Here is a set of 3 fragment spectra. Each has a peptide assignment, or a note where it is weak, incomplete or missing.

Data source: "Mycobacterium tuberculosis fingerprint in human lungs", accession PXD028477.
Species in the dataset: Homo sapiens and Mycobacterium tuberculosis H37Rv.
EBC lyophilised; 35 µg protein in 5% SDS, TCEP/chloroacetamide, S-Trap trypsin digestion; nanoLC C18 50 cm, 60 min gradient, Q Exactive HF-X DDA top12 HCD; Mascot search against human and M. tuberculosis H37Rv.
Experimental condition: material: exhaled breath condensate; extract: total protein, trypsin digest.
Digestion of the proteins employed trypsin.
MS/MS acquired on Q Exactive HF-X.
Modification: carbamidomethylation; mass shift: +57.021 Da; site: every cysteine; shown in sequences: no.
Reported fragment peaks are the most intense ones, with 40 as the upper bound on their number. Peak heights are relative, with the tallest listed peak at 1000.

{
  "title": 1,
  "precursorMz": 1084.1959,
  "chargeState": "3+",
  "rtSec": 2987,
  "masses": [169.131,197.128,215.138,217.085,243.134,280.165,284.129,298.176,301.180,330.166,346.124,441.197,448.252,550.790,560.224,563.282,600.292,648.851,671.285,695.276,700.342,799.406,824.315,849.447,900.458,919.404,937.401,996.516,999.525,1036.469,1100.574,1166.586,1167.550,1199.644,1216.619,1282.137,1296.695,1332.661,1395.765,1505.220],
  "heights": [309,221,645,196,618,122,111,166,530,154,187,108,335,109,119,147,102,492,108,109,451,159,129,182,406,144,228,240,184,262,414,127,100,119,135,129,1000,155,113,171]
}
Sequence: LESEETMVLEAHDAQGDVPVTVTVHDFPGK
Estimated confidence: strong, 90%
Modifications: none | Mass error: +4.9 ppm | Share of listed intensity explained: 68% | Source protein: Complement C3 (C3, P01024) | Neutral mass: 3249.566 Da
Ions assigned:
- y4+, 448.252
- y5+ +D, 563.282
- y6+ +H, 700.342
- y7+ +V, 799.406
- y8+ +T, 900.458
- y9+ +V, 999.525
- y10+ +T, 1100.574
- y10++, 550.790
- y11+ +V, 1199.644
- y12+ +P, 1296.695
- y12++, 648.851
- y13+ +V, 1395.765
- y22++, 1166.586
- b2+ +LE, 243.134
- b3+ +S, 330.166
- b8+, 919.404
- b4-H2O+, 441.197
- b6-H2O+, 671.285
- b22-NH3++, 1167.550
- a2+, 215.138
- int(VP), 197.128
- int(PVT-H2O), 280.165
- int(PVT), 298.176
- int(ESE), 346.124

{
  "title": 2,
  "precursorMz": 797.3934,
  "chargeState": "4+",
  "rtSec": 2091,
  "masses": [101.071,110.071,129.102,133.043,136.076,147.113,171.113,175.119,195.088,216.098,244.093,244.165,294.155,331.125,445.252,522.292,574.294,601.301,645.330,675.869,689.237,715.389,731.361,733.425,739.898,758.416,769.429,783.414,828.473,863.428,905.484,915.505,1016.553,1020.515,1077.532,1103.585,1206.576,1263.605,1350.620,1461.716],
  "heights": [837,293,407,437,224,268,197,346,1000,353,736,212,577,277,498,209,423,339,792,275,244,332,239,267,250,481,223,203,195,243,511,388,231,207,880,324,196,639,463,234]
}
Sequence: GHVLFRPTVSQQQSCPTCSTSLLNGHFK
Estimated confidence: strong, 90%
Modifications: only the fixed ones | Mass error: -1.7 ppm | Share of listed intensity explained: 48% | Source protein: Inter-alpha-trypsin inhibitor heavy chain H1 (ITIH1, P19827) | Neutral mass: 3185.544 Da
Ions assigned:
- y1+ +K, 147.113
- y6+, 715.389
- y7+ +L, 828.473
- y8+ +S, 915.505
- y9+ +T, 1016.553
- y10+ +S, 1103.585
- y11+ +C, 1263.605
- y13+ +PT, 1461.716
- y13++, 731.361
- b2+ +GH, 195.088
- b3+ +V, 294.155
- b12++, 675.869
- b13++ +Q, 739.898
- b14++ +S, 783.414
- b15++ +C, 863.428
- y1-H2O+, 129.102
- immonium Q, 101.071
- immonium H, 110.071
- immonium C(cam), 133.043

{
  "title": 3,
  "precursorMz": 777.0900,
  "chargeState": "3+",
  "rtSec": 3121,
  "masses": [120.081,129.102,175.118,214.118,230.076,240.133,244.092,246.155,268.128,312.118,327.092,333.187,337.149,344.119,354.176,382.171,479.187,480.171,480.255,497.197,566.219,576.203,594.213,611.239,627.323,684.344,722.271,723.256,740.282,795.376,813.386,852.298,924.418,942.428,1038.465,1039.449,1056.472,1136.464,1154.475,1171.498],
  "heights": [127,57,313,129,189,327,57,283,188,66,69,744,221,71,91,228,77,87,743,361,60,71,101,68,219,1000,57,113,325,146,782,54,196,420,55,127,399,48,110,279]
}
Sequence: no reliable match
Neutral mass: 2328.248 Da